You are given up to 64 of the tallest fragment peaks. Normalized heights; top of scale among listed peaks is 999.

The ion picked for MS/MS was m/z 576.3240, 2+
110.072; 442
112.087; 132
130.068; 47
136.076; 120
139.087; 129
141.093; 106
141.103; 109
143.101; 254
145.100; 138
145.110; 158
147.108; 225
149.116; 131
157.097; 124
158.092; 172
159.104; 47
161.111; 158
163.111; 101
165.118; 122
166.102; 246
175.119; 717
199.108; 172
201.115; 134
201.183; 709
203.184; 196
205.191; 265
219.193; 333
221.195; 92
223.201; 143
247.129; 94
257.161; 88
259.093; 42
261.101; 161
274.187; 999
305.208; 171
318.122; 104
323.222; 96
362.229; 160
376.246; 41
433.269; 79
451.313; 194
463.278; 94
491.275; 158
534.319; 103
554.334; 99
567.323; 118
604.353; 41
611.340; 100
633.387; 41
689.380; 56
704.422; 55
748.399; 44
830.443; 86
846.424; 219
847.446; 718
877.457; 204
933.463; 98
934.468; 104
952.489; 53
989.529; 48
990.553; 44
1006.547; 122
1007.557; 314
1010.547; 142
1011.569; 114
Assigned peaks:
y1 175.119
y6 689.380
b1 362.229
b2 463.278
b3 534.319
b4 633.387
b5 704.422
y1-NH3 158.092
y2-NH3 318.122
parent-H2O++ 567.323
R-NH3 immonium 112.087
Assignment: (itraq8)-GTAVAIC(cam)R - 0.90
Mods: an iTRAQ 8-plex tag on the N-terminus and carbamidomethylation on C7
Molecular formula: C41[13C]7H86N15[15N]O14S
Monoisotopic mass: 1150.6435 Da
Precursor mass error: -8.7 ppm
Explained intensity: 16%
Bonds covered: 6 of 7
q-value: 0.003
Observed mass: 1150.633 Da
Order taken from the database: I6-C7

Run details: enzyme=trypsin. Source instrument: Q Exactive.